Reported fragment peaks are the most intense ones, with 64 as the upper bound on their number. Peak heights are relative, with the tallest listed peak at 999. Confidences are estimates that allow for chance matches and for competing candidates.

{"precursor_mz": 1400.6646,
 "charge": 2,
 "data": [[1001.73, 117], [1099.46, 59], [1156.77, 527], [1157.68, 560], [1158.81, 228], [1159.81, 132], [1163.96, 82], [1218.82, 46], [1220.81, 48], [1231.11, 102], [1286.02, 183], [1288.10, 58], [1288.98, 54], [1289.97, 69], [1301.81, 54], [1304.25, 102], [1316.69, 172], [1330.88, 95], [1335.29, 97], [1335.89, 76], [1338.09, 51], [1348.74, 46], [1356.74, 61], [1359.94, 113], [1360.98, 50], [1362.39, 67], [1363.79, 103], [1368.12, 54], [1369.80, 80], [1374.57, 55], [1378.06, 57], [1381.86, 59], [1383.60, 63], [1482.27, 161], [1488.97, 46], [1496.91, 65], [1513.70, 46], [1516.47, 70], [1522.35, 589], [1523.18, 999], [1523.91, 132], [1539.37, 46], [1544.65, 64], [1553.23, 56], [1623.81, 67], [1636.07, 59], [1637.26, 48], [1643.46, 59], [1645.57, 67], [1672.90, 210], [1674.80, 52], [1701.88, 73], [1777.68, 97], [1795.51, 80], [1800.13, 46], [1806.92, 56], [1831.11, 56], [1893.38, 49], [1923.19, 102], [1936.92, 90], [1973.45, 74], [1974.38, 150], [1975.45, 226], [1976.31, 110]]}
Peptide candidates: {"ETPTESTYQQFEEAGTDLGQLLSQK": 0.90}
Precursor mass error: +2.1 ppm | Explained intensity: 9% | Bond coverage: 5 of 24 | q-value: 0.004 | Observed mass: 2799.315 Da | Order not shown by the fragments: E1-T2, P3-Q10, E13-T16, D17-K25
Peak labels: 1001.73 is y9, 1359.94 is y13, 1488.97 is y14, 1636.07 is y15, 1286.02 is y23++, 1623.81 is b14-H2O, 1360.98 is y13 isotope, 1637.26 is y15 isotope

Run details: The material is from Selaginella moellendorffii. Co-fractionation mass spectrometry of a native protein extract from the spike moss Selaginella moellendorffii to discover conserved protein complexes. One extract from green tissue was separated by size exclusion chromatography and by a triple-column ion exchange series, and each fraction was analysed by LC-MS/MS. Digestion was done with trypsin. Instrument of acquisition: Orbitrap Fusion Lumos. Expect fragment mass errors of up to 0.5 m/z.